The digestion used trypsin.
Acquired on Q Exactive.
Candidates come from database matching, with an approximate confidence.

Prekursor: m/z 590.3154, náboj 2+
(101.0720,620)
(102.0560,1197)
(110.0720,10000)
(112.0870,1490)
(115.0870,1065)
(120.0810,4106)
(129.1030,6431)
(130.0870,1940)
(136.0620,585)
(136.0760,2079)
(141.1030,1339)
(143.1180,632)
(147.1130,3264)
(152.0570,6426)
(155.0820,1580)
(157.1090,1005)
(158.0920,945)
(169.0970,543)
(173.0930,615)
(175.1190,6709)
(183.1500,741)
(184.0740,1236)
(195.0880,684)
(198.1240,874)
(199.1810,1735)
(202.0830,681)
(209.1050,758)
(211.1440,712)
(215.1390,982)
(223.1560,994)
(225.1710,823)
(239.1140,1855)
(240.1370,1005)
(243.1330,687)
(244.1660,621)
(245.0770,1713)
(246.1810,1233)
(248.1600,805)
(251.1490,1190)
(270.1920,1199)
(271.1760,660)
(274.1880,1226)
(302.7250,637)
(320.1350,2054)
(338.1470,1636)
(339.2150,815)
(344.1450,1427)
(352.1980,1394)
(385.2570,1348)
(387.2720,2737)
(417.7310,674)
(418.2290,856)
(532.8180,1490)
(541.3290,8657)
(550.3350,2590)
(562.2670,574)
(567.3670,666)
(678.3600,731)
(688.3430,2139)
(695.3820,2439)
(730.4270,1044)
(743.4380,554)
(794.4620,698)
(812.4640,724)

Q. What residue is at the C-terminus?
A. R, arginine.

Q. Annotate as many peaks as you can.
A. precursor-98(2+) (541.3290), y(1) (175.1190), y(3) (387.2720), b(6)-98 (695.3820), imm(R-17) (112.0870), b(2) (270.1920), y(1)-18 (157.1090), y(1)-17 (158.0920), b(3)-98 (339.2150), y(7)-98 (812.4640), b(7)-98 (794.4620), y(2)-17 (271.1760), imm(Q) (101.0720), y(6) (743.4380)

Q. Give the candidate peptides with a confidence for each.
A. RIS(+79.97)LQDVIR [99%]

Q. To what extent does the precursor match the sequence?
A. The expected m/z is 590.3159, making the error -0.9 ppm.